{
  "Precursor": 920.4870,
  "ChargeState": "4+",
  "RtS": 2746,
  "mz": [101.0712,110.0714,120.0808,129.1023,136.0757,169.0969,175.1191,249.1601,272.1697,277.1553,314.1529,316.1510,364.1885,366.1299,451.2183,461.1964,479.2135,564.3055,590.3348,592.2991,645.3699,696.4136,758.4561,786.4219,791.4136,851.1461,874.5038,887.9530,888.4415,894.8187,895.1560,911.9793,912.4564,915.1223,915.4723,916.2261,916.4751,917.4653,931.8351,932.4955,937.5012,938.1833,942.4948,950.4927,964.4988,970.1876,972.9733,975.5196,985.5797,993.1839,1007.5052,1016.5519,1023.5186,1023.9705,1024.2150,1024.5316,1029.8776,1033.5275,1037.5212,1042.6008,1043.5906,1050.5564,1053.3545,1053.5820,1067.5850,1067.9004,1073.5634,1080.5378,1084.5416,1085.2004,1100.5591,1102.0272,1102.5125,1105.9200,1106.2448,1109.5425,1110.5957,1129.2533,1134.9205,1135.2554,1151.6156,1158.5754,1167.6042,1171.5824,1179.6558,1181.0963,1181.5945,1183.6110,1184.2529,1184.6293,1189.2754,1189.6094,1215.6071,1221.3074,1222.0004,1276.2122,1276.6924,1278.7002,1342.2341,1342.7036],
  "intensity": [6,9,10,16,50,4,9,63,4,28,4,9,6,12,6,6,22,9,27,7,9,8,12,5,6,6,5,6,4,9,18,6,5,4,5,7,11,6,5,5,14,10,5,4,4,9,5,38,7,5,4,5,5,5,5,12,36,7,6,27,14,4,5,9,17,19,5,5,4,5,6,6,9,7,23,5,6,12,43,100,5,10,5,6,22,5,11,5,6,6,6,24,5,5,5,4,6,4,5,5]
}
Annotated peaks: y1 at 175.1191, y6 at 645.3699, y7 at 758.4561, y9 at 985.5797, y10 at 1042.6008, y11 at 1179.6558, y11++ at 590.3348, y13++ at 696.4136, y16++ at 874.5038, y23++ at 1276.2122, y23+++ at 851.1461, y24+++ at 894.8187, y25+++ at 937.5012, y26+++ at 975.5196, y27+++ at 1029.8776, y28+++ at 1067.5850, y29+++ at 1105.9200, y30+++ at 1134.9205, y31+++ at 1189.2754, b2 at 277.1553, b3 at 364.1885, b4 at 479.2135, b5 at 592.2991, b4-H2O at 461.1964, a2 at 249.1601, a4 at 451.2183, a5 at 564.3055, prec-NH3++++ at 916.2261, int. SDL at 316.1510, int. YSD at 366.1299, Q immonium at 101.0712, H immonium at 110.0714, F immonium at 120.0808, Y immonium at 136.0757, y24+++ 13C at 895.1560, prec-NH3++++ 13C at 916.4751, y29+++ 13C at 1106.2448, y30+++ 13C at 1135.2554, y31+++ 13C at 1189.6094
Possible identities:
1. IYSDLYNQMNAFSLRDKLDLVHGNILNAITAR	99%
Modifications: none
Molecular formula: C163H260N46O49S
Calculated mass: 3677.8988 Da
Mass error: +5.5 ppm
Intensity explained: 66%
Bond coverage: 17 of 31
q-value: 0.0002
Protein match: Uncharacterized protein (Amuc_1985, B2UNT0)
Measured neutral mass: 3677.919 Da
Order not fixed by the main ion series: N10-D16, K17-D19, L20-V21, N24-I25, N27-A31

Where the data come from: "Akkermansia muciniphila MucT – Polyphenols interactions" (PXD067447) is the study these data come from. Derived from Akkermansia muciniphila ATCC BAA-835. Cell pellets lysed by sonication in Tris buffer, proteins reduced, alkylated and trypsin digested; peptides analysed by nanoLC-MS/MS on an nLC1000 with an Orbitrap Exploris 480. Experimental condition: strain: MucT (ATCC BAA-835); material: cells; medium: basal medium; treatment: vehicle control; time: 12 h. The protease here was trypsin. These are HCD spectra acquired on Orbitrap Exploris 480.